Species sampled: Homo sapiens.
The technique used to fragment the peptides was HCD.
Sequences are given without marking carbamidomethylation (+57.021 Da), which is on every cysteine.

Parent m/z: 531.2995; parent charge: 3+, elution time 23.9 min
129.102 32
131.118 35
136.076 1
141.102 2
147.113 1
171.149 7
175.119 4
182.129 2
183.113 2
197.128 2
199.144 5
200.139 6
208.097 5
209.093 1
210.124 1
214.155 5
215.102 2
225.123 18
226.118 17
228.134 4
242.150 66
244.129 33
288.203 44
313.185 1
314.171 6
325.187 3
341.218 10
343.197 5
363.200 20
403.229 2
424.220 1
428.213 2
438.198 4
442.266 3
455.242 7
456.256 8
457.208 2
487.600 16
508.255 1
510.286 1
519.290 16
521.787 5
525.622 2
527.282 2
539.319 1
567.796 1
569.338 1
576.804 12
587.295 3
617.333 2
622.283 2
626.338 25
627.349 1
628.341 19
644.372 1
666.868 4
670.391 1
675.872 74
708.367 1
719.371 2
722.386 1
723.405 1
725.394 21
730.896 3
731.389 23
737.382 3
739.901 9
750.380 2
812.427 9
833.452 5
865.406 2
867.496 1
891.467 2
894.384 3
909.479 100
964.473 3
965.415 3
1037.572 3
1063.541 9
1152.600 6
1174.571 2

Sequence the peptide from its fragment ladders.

From precursor m/z 531.2995 and charge 3+, the neutral mass comes to 1590.877 Da.

With water plus a proton (19.018) as the starting point, the y ladder from the C-terminus reads:
y1 175.119: +156.101 = R
y2 288.203: +113.084 = L/I
y3 403.229: +115.026 = D
y5 628.341: +225.112 = maybe P + Q; order not shown
y6 725.394: +97.053 = P
y7 812.427: +87.033 = S
y8 909.479: +97.052 = P
y9 1037.572: +128.093 = K
y10 1152.600: +115.028 = D
MH+ - last y ion: 439.28 = an open gap

Starting from a proton (1.007), the b series reads from the N-terminus:
b2 242.150: +241.143 = maybe L/I + Q; order not shown
b3 341.218: +99.068 = V
b 867.496: +526.278 = an open gap

Joining the ladders at b 341.218 and y 1152.600: 99.07 = V

Result: [gap 241.143]VVDKPSP[gap 225.112]DLR, incomplete where a mass is shown. Leu and Ile weigh the same, so both are written L.

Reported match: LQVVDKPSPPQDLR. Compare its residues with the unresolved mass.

Gap 241.143 -> LQ (241.143)
Gap 225.112 -> PQ (225.111)
Whole peptide: calculated 1590.873 Da, measured 1590.877.

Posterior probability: 0.99
Marked peaks:
175.119 y1
288.203 y2
403.229 y3
628.341 y5
725.394 y6
363.200 y6^2+
812.427 y7
909.479 y8
455.242 y8^2+
1037.572 y9
519.290 y9^2+
1152.600 y10
576.804 y10^2+
626.338 y11^2+
675.872 y12^2+
739.901 y13^2+
242.150 b2
341.218 b3
867.496 b8
708.367 y6-NH3
891.467 y8-H2O
510.286 y9-H2O^2+
567.796 y10-H2O^2+
617.333 y11-H2O^2+
666.868 y12-H2O^2+
730.896 y13-H2O^2+
731.389 y13-NH3^2+
225.123 b2-NH3
214.155 a2
525.622 parent-NH3^3+
171.149 VV-CO internal
199.144 VV internal
200.139 QV-CO internal
215.102 VD internal
226.118 PQ internal
228.134 QV internal
244.129 DK internal
313.185 KPS internal
314.171 VVD internal
343.197 VDK internal
428.213 DKPS internal
438.198 PPQD internal
442.266 VVDK internal
622.283 PSPPQD internal